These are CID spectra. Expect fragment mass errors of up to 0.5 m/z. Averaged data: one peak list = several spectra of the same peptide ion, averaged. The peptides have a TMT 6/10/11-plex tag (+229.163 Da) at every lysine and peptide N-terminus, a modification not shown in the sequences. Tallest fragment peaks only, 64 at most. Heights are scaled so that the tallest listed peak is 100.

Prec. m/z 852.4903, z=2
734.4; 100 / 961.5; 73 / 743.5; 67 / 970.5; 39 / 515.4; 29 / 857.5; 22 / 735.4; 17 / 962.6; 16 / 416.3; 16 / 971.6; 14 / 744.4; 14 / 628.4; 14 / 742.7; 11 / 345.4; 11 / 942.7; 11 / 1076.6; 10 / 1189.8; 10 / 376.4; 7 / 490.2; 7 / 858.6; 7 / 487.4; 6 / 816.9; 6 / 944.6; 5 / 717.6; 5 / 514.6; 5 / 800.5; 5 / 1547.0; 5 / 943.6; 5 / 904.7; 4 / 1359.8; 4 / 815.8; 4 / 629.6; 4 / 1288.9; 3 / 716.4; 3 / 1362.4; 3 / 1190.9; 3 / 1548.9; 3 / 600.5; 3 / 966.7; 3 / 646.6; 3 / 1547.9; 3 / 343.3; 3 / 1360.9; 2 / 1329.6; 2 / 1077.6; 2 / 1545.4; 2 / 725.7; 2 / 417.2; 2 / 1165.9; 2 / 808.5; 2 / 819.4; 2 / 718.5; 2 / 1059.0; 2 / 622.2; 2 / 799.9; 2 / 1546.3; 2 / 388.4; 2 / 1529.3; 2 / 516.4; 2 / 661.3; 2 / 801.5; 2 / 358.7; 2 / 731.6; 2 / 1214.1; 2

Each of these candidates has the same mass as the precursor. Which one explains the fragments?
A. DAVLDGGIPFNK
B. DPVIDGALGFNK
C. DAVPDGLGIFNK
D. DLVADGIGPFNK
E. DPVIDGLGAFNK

A, that is, DAVLDGGIPFNK.

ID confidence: secure
Interpreted peaks:
- y4, 734.4
- y7, 961.5
- b5, 743.5
- b8, 970.5
- b3, 515.4
- b7, 857.5
- y4 isotope, 735.4
- y7 isotope, 962.6
- b2, 416.3
- b8 isotope, 971.6
- b5 isotope, 744.4
- b4, 628.4
- b1, 345.4
- a8, 942.7
- y8, 1076.6
- y9, 1189.8
- y1, 376.4
- y2, 490.2
- b7 isotope, 858.6
- a3, 487.4
- y7-NH3, 944.6
- y4-NH3, 717.6
- b6, 800.5
- y6, 904.7
- y11, 1359.8
- y10, 1288.9
- y4-H2O, 716.4
- y9 isotope, 1190.9
- a4, 600.5
- y11 isotope, 1360.9
- y8 isotope, 1077.6
- b2 isotope, 417.2
- y4-NH3 isotope, 718.5
- b3 isotope, 516.4
- b6 isotope, 801.5